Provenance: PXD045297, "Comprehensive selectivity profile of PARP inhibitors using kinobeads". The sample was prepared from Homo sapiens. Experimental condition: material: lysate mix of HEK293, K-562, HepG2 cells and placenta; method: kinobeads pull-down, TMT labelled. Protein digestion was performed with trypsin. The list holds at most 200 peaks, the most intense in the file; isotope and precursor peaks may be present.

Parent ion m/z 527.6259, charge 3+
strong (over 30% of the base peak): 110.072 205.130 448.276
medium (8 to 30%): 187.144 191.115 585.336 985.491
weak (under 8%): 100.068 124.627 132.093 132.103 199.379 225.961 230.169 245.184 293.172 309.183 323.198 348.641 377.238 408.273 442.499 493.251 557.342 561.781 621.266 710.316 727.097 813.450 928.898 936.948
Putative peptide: [TMT6plex]-FAHIDGDHLTLL, 99%
Mods: a TMT 6/10/11-plex tag on the N-terminus; Elemental formula: C70[13C]4H114N17[15N]O20; Calculated monoisotopic mass: 1579.8561 Da; Precursor mass error: -0.2 ppm; Share of listed intensity explained: 62%; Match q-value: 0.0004; From protein: ATP-dependent RNA helicase DHX15 (DHX15, O43143); Position in protein: 617-628; Protein's organism: Homo sapiens; Precursor neutral mass: 1579.856 Da; Stretches of unproven order: I4-D5, G6-D7, L9-T10
Interpreted peaks: 132.103 [y(1)], 245.184 [y(2)], 377.238 [b(1)], 448.276 [b(2)], 585.336 [b(3)], 293.172 [b(3) 2+], 813.450 [b(5)], 985.491 [b(7)], 493.251 [b(7) 2+], 561.781 [b(8) 2+], 557.342 [a(3)], 110.072 [immonium H], 230.169 [tag ion]